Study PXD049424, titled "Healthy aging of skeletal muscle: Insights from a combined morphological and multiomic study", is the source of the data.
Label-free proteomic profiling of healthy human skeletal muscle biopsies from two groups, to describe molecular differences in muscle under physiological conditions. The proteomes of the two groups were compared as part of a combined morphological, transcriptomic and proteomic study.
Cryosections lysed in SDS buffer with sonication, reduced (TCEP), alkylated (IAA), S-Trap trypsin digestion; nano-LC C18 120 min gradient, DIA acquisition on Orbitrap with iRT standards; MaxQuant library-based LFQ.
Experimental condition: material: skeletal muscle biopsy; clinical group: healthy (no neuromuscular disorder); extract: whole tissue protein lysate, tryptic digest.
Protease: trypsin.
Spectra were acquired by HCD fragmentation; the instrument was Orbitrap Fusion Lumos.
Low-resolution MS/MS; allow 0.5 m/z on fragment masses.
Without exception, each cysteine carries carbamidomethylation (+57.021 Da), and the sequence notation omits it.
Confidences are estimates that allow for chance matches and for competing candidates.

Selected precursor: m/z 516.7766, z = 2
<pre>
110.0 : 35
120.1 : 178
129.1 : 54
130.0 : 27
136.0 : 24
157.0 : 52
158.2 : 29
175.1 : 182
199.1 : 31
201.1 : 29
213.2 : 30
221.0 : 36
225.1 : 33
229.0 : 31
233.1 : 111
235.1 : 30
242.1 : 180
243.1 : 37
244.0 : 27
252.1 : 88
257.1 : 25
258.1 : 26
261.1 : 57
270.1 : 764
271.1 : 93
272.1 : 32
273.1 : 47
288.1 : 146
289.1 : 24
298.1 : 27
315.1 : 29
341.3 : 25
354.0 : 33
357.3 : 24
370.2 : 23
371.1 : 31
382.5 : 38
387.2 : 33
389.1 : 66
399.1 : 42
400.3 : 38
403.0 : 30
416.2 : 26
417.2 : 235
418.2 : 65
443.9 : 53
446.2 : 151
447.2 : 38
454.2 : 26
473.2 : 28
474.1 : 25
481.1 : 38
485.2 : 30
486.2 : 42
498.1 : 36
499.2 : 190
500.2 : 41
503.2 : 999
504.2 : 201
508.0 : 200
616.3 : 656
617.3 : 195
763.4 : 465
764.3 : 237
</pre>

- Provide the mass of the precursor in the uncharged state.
  The calculation (m/z − 1.00728) × 2 returns 1031.539 Da.

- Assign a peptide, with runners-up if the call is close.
  [Formyl]-QLFLGGVDR [strong]

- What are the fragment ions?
  175.1 is y1; 446.2 is y4; 503.2 is y5; 616.3 is y6; 763.4 is y7; 270.1 is b2; 417.2 is b3; 273.1 is y2-NH3; 485.2 is y5-H2O; 486.2 is y5-NH3; 252.1 is b2-H2O; 399.1 is b3-H2O; 129.1 is a1; 242.1 is a2; 508.0 is precursor-H2O^2+; 120.1 is imm(F); 418.2 is b3 13C; 447.2 is y4 13C; 504.2 is y5 13C; 617.3 is y6 13C; 764.3 is y7 13C